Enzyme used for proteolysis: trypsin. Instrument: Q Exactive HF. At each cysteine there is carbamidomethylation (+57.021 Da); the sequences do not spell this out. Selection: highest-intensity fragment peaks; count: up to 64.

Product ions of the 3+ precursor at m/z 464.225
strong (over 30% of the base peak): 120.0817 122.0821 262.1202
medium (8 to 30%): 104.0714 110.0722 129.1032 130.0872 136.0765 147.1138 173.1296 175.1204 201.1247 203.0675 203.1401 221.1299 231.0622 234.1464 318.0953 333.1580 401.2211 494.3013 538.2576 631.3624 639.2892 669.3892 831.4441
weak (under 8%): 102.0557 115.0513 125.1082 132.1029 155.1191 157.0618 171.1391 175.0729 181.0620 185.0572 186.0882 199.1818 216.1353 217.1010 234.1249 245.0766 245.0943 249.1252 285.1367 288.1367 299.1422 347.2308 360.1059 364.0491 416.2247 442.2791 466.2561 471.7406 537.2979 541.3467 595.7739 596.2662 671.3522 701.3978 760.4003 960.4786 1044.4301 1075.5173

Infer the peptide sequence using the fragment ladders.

Neutral precursor mass: 1389.653 Da, from m/z 464.225 at charge 3+.

y ladder, starting at 19.018 for water plus a proton, read from the C-terminus:
y1 147.1138: +128.0960 = K
y2 234.1464: +87.0326 = S
y3 347.2308: +113.0844 = L/I
y4 494.3013: +147.0705 = F
y5 631.3624: +137.0611 = H
y6 760.4003: +129.0379 = E
y7 831.4441: +71.0438 = A
y8 960.4786: +129.0345 = E
y9 1075.5173: +115.0387 = D
From the last y ion to the whole peptide (MH+): 315.14 = an unread stretch

b ions in order from the N-terminus, measured from a proton (1.007):
b2 201.1247: +200.1174 = a gap that could be L/I + S, or T + V
b? 1044.4301: +843.3054 = an unread stretch
From the final b ion to the full peptide (MH+, water subtracted): 328.22 = an unread stretch

Across the two ladders, b 201.1247 to the complement of y 1075.5173: 115.03 = D

Partial sequence: {200.1174}DDEAEHFLSK. L is written for L/I.

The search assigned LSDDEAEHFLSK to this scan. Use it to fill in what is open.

LS weighs 200.116, for the gap of 200.1174.
Total: 1389.641 Da calculated, 1389.653 Da from the precursor.

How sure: near certain, 99%
Peak labels: 147.1138 y1 +K | 234.1464 y2 +S | 347.2308 y3 +L | 494.3013 y4 +F | 631.3624 y5 +H | 760.4003 y6 +E | 831.4441 y7 +A | 416.2247 y7^2+ | 960.4786 y8 +E | 1075.5173 y9 +D | 538.2576 y9^2+ | 595.7739 y10^2+ +D | 639.2892 y11^2+ +S | 201.1247 b2 +LS | 1044.4301 b9 | 129.1032 y1-H2O | 130.0872 y1-NH3 | 216.1353 y2-H2O | 471.7406 y8-H2O^2+ | 173.1296 a2 | 318.0953 internal-SDD | 360.1059 internal-DDE | 102.0557 E immonium | 110.0722 H immonium | 120.0817 F immonium